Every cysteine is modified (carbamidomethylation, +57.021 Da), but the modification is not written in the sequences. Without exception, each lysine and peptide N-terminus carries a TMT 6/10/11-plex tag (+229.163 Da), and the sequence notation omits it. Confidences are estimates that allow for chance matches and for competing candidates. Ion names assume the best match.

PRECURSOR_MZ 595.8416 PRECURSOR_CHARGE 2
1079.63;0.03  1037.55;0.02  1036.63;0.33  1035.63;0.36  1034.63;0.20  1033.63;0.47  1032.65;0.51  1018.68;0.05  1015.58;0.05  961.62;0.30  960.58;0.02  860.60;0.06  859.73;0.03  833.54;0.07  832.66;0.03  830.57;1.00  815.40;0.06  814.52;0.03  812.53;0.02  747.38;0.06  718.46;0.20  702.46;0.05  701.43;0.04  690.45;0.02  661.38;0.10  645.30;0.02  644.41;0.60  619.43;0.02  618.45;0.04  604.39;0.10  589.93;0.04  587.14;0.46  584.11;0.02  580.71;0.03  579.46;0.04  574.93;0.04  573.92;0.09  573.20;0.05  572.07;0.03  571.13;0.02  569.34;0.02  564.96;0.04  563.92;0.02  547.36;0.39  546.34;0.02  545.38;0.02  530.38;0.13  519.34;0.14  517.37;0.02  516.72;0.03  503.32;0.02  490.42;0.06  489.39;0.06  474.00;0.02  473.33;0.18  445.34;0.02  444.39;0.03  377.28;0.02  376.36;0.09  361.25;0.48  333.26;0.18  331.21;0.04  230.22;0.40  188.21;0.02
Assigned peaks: 333.26 = a1 | 361.25 = b1 | 376.36 = y1 | 377.28 = y1 13C | 473.33 = y2 | 519.34 = a2 | 530.38 = y3 | 547.36 = b2 | 587.14 = p-H2O 2+ | 604.39 = b3 | 644.41 = y5 | 645.30 = y5 13C | 661.38 = b4 | 690.45 = a5 | 718.46 = b5 | 812.53 = y6-H2O | 815.40 = b6 | 830.57 = y6
Sequences that fit:
1. MWGGGPK (99%)
Mods: only the fixed ones | Calculated mass: 1189.6683 Da | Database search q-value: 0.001 | Organism: Homo sapiens | Observed mass: 1189.669 Da | Order taken from the database: none

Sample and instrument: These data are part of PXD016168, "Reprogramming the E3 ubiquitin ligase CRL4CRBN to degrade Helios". Sample organism: Homo sapiens. Recorded for this sample: run type: fraction series; strain: Jurkat; material: cells; health: T-cell acute lymphoblastic leukemia cell line; time: 4 hours; tmt channels: vehicle (DMSO) x3, ALV1 1 µM, ALV2 1 µM; fraction: 15. Proteolysis: trypsin. Acquired on Orbitrap Fusion Lumos with CID. Fragment m/z values are accurate only to about 0.5.